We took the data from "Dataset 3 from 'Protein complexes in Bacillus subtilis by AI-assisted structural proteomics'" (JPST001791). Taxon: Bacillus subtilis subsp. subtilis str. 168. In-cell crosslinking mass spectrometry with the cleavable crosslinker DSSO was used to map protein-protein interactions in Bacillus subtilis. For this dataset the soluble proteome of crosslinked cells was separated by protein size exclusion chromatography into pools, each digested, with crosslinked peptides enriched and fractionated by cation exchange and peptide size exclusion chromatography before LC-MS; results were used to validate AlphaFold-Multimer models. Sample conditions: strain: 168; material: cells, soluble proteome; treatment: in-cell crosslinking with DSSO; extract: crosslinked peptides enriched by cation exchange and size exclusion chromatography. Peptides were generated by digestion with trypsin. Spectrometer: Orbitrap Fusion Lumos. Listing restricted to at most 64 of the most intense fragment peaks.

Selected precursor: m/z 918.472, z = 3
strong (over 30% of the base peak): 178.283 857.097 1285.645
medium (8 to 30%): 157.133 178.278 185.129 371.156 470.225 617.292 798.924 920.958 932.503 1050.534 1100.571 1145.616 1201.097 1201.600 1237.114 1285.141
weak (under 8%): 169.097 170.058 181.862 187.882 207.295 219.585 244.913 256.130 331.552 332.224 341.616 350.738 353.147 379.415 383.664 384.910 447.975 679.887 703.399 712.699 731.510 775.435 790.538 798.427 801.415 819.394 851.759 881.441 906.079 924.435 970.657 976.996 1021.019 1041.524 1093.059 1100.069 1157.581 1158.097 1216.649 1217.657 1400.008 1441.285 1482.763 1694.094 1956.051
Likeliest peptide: LAPASDVFIEDLHEAGGVSAALNELSK
Confidence: probable, 90%
Next best: none found
Modifications: none
Formula: C121H193N31O42
Calculated mass: 2752.3919 Da
Protein's organism: Bacillus subtilis
What each peak is: 157.133 a2; 185.129 b2; 256.130 PAS internal; 371.156 PASD internal; 470.225 PASDV internal; 617.292 PASDVF internal; 703.399 y6; 798.427 y16 2+; 798.924 y16 2+ M+1; 801.415 b8; 857.097 y25 3+; 932.503 y9; 976.996 y19 2+; 1041.524 y20-H2O 2+; 1050.534 y20 2+; 1100.069 y21 2+; 1100.571 y21 2+ M+1; 1145.616 y12; 1157.581 y22 2+; 1201.097 y23 2+; 1201.600 y23 2+ M+1; 1216.649 y13; 1217.657 y13 M+1; 1285.141 y25 2+; 1285.645 y25 2+ M+1; 1482.763 y15